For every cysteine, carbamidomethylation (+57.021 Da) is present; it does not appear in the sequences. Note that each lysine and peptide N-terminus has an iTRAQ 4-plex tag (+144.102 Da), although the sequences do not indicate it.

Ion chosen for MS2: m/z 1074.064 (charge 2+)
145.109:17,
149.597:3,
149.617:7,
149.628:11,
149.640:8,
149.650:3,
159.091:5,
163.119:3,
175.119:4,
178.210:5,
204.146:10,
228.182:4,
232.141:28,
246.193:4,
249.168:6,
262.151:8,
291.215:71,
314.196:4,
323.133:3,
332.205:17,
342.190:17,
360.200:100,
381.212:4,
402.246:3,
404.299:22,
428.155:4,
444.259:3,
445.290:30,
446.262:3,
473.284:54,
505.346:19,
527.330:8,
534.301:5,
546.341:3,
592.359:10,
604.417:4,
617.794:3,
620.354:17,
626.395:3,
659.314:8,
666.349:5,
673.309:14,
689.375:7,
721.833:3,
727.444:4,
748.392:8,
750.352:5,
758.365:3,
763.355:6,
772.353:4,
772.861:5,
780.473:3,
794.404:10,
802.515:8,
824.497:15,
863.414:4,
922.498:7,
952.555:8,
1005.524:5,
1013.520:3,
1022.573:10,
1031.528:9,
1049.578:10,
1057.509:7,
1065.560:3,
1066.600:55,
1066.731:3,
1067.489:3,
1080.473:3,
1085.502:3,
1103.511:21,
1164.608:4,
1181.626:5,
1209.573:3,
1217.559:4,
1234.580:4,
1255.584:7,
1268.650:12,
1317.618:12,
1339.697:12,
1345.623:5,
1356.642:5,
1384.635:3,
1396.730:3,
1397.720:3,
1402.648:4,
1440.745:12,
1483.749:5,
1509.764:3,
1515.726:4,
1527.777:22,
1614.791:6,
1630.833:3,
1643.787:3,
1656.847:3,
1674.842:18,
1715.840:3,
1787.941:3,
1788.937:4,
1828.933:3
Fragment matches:
m/z 291.215: y1
m/z 404.299: y2
m/z 505.346: y3
m/z 604.417: y4
m/z 802.515: y6
m/z 1181.626: y9
m/z 1268.650: y10
m/z 1339.697: y11
m/z 1440.745: y12
m/z 1527.777: y13
m/z 1674.842: y14
m/z 1787.941: y15
m/z 232.141: b1
m/z 360.200: b2
m/z 473.284: b3
m/z 620.354: b4
m/z 1103.511: b9
m/z 1217.559: b10
m/z 1345.623: b11
m/z 1164.608: y9-NH3
m/z 1509.764: y13-H2O
m/z 1656.847: y14-H2O
m/z 342.190: b2-H2O
m/z 689.375: b5-H2O
m/z 1085.502: b9-H2O
m/z 204.146: a1
m/z 332.205: a2
m/z 445.290: a3
m/z 592.359: a4
m/z 1317.618: a11
m/z 1065.560: precursor-NH3^2
m/z 145.109: cleaved tag
m/z 1788.937: y15 M+1
Possible identities: {"SQIFSTASDNQPTVTIK with a sodium ion in place of a proton (+21.982 Da) (unlocalised)": 0.90}
From protein: Endoplasmic reticulum chaperone BiP (Hspa5, P20029); Location: 449-465; Observed mass: 2146.113 Da

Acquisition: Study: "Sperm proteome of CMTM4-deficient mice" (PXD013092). The sample material stems from Mus musculus. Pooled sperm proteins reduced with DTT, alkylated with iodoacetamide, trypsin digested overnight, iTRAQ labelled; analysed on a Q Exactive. Sample details: material: sperm; itraq mix: Cmtm4 knockout and wild type. The protease used was trypsin. Which instrument? Q Exactive.